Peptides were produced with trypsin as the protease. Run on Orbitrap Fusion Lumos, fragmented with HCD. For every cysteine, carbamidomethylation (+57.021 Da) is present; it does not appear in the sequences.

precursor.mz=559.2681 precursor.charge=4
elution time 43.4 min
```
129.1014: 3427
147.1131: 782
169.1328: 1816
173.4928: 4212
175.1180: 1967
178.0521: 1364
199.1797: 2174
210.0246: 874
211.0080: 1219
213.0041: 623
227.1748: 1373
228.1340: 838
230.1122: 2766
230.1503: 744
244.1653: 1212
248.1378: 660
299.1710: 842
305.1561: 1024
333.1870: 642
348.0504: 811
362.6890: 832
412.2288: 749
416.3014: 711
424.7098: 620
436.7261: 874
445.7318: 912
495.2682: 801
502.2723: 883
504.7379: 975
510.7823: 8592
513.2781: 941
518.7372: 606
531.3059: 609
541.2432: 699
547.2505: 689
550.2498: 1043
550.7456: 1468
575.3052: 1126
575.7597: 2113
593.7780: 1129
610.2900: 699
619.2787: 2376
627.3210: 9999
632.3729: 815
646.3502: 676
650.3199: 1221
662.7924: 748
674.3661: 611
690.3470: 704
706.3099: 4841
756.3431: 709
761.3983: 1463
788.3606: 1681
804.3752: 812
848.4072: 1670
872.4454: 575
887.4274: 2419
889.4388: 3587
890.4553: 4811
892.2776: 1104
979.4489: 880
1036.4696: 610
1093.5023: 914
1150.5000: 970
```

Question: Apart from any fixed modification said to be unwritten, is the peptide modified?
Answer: No modification to report.

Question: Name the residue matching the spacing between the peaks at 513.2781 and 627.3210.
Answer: The gap comes to 114.0429. The residue that fits is asparagine (N), residue mass 114.0429.

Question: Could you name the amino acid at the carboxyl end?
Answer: Arginine, symbol R.

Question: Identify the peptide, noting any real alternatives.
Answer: RSPATNPVSSSGGGMSDDDKIR, high, 99%

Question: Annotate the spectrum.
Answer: [(175.12, "y1"), (416.30, "y3"), (646.35, "y5"), (848.41, "y7"), (424.71, "y7²⁺"), (979.45, "y8"), (1036.47, "y9"), (518.74, "y9²⁺"), (1093.50, "y10"), (547.25, "y10²⁺"), (1150.50, "y11"), (575.76, "y11²⁺"), (619.28, "y12²⁺"), (662.79, "y13²⁺"), (706.31, "y14²⁺"), (804.38, "y16²⁺"), (412.23, "b4"), (513.28, "b5"), (627.32, "b6"), (362.69, "b7²⁺"), (495.27, "b5-H2O"), (248.14, "b5-H2O²⁺"), (610.29, "b6-NH3"), (305.16, "b6-H2O²⁺")]

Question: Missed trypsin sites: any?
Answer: Yes, 2: after R1 and K20.